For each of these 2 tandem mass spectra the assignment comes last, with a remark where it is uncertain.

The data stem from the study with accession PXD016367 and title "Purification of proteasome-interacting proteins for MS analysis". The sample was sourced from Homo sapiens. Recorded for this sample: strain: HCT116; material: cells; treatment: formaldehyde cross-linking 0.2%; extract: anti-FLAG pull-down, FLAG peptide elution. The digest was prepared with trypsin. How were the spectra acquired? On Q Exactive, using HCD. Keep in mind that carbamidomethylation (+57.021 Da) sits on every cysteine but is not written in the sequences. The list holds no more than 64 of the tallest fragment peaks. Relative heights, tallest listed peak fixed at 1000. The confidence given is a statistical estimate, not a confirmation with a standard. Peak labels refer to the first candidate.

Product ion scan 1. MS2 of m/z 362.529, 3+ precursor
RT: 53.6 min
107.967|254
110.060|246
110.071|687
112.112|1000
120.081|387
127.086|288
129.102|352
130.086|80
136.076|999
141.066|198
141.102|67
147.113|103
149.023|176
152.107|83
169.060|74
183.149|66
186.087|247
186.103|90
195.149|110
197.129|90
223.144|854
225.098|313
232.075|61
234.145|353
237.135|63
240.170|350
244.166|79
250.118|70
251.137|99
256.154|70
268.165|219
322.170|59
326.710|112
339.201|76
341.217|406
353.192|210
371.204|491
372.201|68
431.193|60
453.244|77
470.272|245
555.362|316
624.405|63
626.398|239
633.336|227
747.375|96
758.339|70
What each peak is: 147.11: y1 +K, 234.15: y2 +S, 371.20: y3 +H, 186.10: y3^2+, 470.27: y4 +V, 633.34: y5 +Y, 747.38: y6 +N, 268.17: b2 +[Delta:H(2)C(2)]-QL, 339.20: b3 +A, 453.24: b4 +N, 129.10: y1-18, 130.09: y1-17, 353.19: y3-18, 251.14: b2-17, 127.09: a1, 240.17: a2, 186.09: int AN, 225.10: int HS, 237.14: int VH, 110.07: imm H, 136.08: imm Y
Putative peptide: [Delta:H(2)C(2)]-QLANYVHSK
Reliability: 0.85
Could also be: none of these, 0.15

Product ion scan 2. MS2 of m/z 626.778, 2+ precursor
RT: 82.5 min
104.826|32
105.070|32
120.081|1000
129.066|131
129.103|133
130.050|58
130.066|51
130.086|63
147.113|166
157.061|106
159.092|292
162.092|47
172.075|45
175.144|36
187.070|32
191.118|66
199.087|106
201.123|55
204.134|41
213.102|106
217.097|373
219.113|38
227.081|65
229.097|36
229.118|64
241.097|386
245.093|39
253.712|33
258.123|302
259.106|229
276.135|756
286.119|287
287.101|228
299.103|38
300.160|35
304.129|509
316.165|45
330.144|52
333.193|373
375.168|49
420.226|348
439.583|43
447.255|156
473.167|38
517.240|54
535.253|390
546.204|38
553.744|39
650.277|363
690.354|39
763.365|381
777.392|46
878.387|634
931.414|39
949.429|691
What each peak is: 147.11: y1 +K, 333.19: y2 +W, 420.23: y3 +S, 535.25: y4 +D, 650.28: y5 +D, 763.37: y6 +I, 878.39: y7 +D, 949.43: y8 +A, 157.06: b1 +[Acetyl]-N, 304.13: b2 +F, 375.17: b3 +A, 129.10: y1-18, 130.09: y1-17, 316.17: y2-17, 517.24: y4-18, 931.41: y8-18, 286.12: b2-18, 287.10: b2-17, 473.17: b4-17, 129.07: a1, 276.14: a2, 187.07: int AD, 191.12: int FA-28, 201.12: int DI-28, 219.11: int FA, 229.12: int DI, 120.08: imm F, 159.09: imm W
Putative peptide: [Acetyl]-NFADIDDSWK
Reliability: 0.65
Could also be: none of these, 0.35